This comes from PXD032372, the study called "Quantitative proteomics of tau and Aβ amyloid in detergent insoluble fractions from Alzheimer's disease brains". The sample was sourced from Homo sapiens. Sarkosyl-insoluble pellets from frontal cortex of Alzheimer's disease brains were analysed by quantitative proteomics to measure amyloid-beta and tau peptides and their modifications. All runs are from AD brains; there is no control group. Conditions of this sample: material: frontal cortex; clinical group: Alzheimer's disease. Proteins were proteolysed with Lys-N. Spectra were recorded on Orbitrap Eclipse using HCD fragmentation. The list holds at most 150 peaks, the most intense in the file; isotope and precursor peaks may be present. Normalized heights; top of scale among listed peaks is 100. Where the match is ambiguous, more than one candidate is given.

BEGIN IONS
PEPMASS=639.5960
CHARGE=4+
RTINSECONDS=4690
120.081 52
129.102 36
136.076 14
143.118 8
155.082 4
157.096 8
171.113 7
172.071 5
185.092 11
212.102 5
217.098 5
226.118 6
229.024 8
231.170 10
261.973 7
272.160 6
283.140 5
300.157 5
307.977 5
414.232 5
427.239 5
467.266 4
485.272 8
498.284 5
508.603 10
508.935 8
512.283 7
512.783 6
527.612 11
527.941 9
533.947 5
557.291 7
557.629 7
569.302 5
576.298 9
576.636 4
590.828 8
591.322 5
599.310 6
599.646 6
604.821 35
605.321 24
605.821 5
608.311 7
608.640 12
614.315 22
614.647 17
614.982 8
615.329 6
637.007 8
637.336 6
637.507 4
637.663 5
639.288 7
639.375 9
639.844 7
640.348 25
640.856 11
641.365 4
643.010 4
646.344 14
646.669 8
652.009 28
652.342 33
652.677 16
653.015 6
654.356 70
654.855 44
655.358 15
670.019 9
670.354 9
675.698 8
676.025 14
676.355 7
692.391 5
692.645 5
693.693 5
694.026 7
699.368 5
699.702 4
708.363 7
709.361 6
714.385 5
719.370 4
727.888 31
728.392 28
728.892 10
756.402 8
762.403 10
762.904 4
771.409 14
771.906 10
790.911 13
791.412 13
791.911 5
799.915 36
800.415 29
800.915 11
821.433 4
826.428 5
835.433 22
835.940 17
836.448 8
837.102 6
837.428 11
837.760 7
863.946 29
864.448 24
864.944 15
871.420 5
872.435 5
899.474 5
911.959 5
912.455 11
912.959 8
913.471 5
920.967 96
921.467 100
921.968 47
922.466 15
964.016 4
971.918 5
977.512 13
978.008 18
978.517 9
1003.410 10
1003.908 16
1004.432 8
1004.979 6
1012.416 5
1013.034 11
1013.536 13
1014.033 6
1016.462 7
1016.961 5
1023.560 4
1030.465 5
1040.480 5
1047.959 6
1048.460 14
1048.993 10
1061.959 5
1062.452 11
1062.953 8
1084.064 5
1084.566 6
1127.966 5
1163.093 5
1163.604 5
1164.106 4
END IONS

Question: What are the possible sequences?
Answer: KTKEQASHLGGAVFSGAGNIAAATGLV
Probability correct: 99%

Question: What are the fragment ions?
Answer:
- F immonium, 120.08
- b3-NH3++, 171.11
- internal-GN, 172.07
- y2, 231.17
- internal-TGL, 272.16
- b9++, 512.28
- b9++ isotope, 512.78
- b17+++, 557.29
- b17+++ isotope, 557.63
- b11++, 569.30
- b18+++, 576.30
- b18+++ isotope, 576.64
- b12++, 604.82
- b12++ isotope, 605.32
- b12++ 2nd isotope, 605.82
- b19+++, 614.32
- b19+++ isotope, 614.65
- b19+++ 2nd isotope, 614.98
- b20+++, 652.01
- b20+++ isotope, 652.34
- b20+++ 2nd isotope, 652.68
- b20+++ 3rd isotope, 653.02
- b13++, 654.36
- b13++ isotope, 654.86
- b13++ 2nd isotope, 655.36
- b22+++, 699.37
- b22+++ isotope, 699.70
- b14-NH3++, 719.37
- b14++, 727.89
- b14++ isotope, 728.39
- b14++ 2nd isotope, 728.89
- b15-H2O++, 762.40
- b15-H2O++ isotope, 762.90
- b15++, 771.41
- b15++ isotope, 771.91
- b16-H2O++, 790.91
- b16-H2O++ isotope, 791.41
- b16-H2O++ 2nd isotope, 791.91
- b16++, 799.92
- b16++ isotope, 800.42
- b16++ 2nd isotope, 800.92
- b17-H2O++, 826.43
- b17++, 835.43
- b17++ isotope, 835.94
- b17++ 2nd isotope, 836.45
- b18++, 863.95
- b18++ isotope, 864.45
- b18++ 2nd isotope, 864.94
- b19-H2O++, 911.96
- b19-NH3++, 912.46
- b19-NH3++ isotope, 912.96
- b19++, 920.97
- b19++ isotope, 921.47
- b19++ 2nd isotope, 921.97
- b19++ 3rd isotope, 922.47
- b20++, 977.51
- b20++ isotope, 978.01
- b20++ 2nd isotope, 978.52
- b21++, 1013.03
- b21++ isotope, 1013.54
- b21++ 2nd isotope, 1014.03
- b9, 1023.56
- b23++, 1084.06
- b23++ isotope, 1084.57
- b25++, 1163.09
- b25++ isotope, 1163.60
- b25++ 2nd isotope, 1164.11

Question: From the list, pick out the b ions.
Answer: b9, b11, b12, b13, b14, b15, b16, b17, b18, b19, b20, b21, b22, b23 and b25.

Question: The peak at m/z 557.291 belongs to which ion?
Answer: The ion observed at m/z 557.291 is b17+++. It represents the first 17 residues (KTKEQASHLGGAVFSGA), charge 3+.

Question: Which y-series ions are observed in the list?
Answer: y2.

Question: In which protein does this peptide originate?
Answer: Beta-synuclein (SNCB, Q16143), residues 58 to 84.